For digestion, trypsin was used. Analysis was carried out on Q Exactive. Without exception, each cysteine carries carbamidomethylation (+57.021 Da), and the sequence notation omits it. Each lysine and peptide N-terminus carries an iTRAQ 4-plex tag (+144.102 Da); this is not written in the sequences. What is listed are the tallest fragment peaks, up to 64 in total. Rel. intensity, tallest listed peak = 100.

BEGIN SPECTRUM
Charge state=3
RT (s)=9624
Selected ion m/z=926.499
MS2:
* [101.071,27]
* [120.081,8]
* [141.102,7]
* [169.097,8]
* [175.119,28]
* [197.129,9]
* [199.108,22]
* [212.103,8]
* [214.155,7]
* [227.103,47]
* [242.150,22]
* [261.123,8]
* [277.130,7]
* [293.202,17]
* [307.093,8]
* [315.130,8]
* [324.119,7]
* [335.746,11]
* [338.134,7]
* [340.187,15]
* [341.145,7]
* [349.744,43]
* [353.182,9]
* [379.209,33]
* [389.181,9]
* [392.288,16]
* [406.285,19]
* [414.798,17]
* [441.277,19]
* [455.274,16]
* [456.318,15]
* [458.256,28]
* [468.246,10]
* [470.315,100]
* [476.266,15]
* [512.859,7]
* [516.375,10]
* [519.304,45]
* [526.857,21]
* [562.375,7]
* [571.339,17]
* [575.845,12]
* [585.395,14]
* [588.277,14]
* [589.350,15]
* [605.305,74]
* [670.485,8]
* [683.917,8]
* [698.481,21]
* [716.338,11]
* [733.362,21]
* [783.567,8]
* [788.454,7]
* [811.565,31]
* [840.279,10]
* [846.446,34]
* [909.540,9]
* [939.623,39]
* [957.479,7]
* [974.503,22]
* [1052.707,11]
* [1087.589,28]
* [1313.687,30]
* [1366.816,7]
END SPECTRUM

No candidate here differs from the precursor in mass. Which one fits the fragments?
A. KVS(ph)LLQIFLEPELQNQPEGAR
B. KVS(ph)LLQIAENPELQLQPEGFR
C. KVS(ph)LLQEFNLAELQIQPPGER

B, peptide KVS(ph)LLQIAENPELQLQPEGFR.

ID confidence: almost certain
Fragment ions: 101.071 (imm. Q) | 120.081 (imm. F) | 175.119 (y1) | 199.108 (PE-CO internal) | 212.103 (NP internal) | 214.155 (LQ-CO internal) | 227.103 (PE internal) | 242.150 (LQ internal) | 293.202 (b3-H3PO4++) | 315.130 (AEN internal) | 340.187 (PEL internal) | 341.145 (ENP internal) | 349.744 (b4-H3PO4++) | 379.209 (y3) | 406.285 (b5-H3PO4++) | 455.274 (b5++) | 468.246 (PELQ internal) | 470.315 (b6-H3PO4++) | 516.375 (b2) | 519.304 (b6++) | 526.857 (b7-H3PO4++) | 562.375 (b8-H3PO4++) | 575.845 (b7++) | 585.395 (b3-H3PO4) | 588.277 (y5-NH3) | 605.305 (y5) | 683.917 (b10-H3PO4++) | 698.481 (b4-H3PO4) | 716.338 (y6-NH3) | 733.362 (y6) | 811.565 (b5-H3PO4) | 846.446 (y7) | 909.540 (b5) | 939.623 (b6-H3PO4) | 957.479 (y8-NH3) | 974.503 (y8) | 1052.707 (b7-H3PO4) | 1087.589 (y9) | 1313.687 (y11)